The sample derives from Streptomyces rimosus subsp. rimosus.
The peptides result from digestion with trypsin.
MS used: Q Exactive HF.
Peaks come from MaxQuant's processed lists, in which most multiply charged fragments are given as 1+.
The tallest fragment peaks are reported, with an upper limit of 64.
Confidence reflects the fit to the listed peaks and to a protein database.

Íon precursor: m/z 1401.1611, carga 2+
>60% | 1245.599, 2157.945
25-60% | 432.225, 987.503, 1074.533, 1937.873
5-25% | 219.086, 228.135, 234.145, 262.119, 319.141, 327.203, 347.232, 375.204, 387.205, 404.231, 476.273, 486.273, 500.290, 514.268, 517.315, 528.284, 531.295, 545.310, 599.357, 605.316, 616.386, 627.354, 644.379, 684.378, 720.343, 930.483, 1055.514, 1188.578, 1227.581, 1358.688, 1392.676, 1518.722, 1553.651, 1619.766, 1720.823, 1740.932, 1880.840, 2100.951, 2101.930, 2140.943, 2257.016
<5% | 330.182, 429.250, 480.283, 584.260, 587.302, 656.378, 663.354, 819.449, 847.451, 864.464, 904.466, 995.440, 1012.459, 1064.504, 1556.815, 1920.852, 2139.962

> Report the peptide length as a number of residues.
Length: 26 residues.

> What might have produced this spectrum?
LGFNLVGYGC(cam)TTC(cam)IGNSGPLDEEISK (confidence 99%)

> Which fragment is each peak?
[(228.135, "NL internal"), (234.145, "y2"), (262.119, "FN internal"), (319.141, "GFN internal"), (327.203, "NLV internal"), (347.232, "y3"), (375.204, "FNL internal"), (404.231, "a4"), (432.225, "b4"), (476.273, "y4"), (517.315, "a5"), (528.284, "b5-NH3"), (545.310, "b5"), (584.260, "PLDEE internal"), (587.302, "y5-H2O"), (605.316, "y5"), (616.386, "a6"), (627.354, "b6-NH3"), (644.379, "b6"), (684.378, "b7-NH3"), (720.343, "y6"), (864.464, "b8"), (904.466, "b9-NH3"), (930.483, "y8"), (987.503, "y9"), (1074.533, "y10"), (1188.578, "y11"), (1227.581, "y12-H2O"), (1245.599, "y12"), (1358.688, "y13"), (1518.722, "y14"), (1619.766, "y15"), (1720.823, "y16"), (1880.840, "y17"), (1920.852, "y18-NH3"), (1937.873, "y18"), (2140.943, "y20-NH3"), (2157.945, "y20"), (2257.016, "y21")]

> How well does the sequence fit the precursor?
The calculated m/z comes out at 1401.1597, for an error of +1.0 ppm.